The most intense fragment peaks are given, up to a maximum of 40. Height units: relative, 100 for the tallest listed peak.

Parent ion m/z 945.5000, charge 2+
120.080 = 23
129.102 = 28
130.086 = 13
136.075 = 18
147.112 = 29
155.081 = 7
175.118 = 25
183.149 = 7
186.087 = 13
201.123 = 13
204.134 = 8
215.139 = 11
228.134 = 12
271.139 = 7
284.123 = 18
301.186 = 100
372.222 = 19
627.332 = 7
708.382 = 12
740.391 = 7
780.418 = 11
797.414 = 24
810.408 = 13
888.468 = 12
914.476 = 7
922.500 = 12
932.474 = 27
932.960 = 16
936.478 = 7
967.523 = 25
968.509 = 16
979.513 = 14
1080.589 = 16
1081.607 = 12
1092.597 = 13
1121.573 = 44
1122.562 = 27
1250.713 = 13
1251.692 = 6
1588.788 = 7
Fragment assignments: y1-18 129.10, y1-17 130.09, y1 147.11, int. PG 155.08, a2 183.15, int. NA 186.09, y2 204.13, int. GLG 228.13, int. PGE 284.12, y3 301.19, y4 372.22, y8 740.39, y9 797.41, y20^2+ 888.47, b10 922.50, precursor-17^2+ 936.48, y11 967.52, b11 979.51, y12 1080.59, b12 1092.60, y14 1250.71
Leading candidate: LPGEGNAGLLGLGPEAAAPGK via the M+1 peak
Probability correct: 80%
Lower-ranked matches: LPGEGN(deam)AGLLGLGPEAAAPGK (10%)
A deamidated peptide is hard to tell from a heavier isotope of the unmodified one.
Protein: Bromodomain-containing protein 2 (BRD2, P25440) | Position in protein: 11-31 | Neutral mass: 1888.985 Da (M+1 peak)

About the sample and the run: The sample under study is from Homo sapiens. Experimental condition: run type: fraction series; strain: HEK293; material: cells; dose: 1 mg peptide; fraction: 03. The digestion used trypsin. For these spectra the fragmentation method was HCD.